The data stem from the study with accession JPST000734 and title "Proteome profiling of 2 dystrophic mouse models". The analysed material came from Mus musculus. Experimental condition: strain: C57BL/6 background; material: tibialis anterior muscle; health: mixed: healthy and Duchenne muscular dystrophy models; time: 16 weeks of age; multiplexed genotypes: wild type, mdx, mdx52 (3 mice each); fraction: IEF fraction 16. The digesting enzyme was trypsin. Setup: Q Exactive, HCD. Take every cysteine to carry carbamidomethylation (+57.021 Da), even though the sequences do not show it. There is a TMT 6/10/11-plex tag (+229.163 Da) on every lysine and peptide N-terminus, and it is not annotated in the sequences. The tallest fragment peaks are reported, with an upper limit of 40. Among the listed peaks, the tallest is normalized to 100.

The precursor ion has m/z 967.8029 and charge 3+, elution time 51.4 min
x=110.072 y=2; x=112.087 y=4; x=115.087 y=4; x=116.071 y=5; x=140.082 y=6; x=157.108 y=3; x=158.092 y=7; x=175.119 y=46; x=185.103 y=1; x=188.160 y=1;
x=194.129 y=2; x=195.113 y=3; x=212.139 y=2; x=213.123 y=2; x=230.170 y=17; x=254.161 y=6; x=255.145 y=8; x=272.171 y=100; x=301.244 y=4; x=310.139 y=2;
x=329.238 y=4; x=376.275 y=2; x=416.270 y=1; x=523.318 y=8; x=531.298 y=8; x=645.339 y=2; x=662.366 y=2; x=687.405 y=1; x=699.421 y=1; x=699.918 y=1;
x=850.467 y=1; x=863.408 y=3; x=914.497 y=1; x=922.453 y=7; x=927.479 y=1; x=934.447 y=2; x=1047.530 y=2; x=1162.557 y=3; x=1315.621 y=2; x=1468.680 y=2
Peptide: VSDNW[+31.9898]AIDSSAVSDWNVGRPPDPR (weak)
Measured neutral mass: 2900.387 Da
Fragment assignments: 112.087 is immonium R-NH3; 157.108 is y1-H2O; 158.092 is y1-NH3; 175.119 is y1; 195.113 is int. PP; 230.170 is whole tag; 254.161 is y2-H2O; 255.145 is y2-NH3; 272.171 is y2; 301.244 is a1; 310.139 is int. PPD; 329.238 is b1; 416.270 is b2; 531.298 is b3; 645.339 is b4; 863.408 is b5; 934.447 is b6; 1047.530 is b7; 1162.557 is b8; 1315.621 is b22(2+)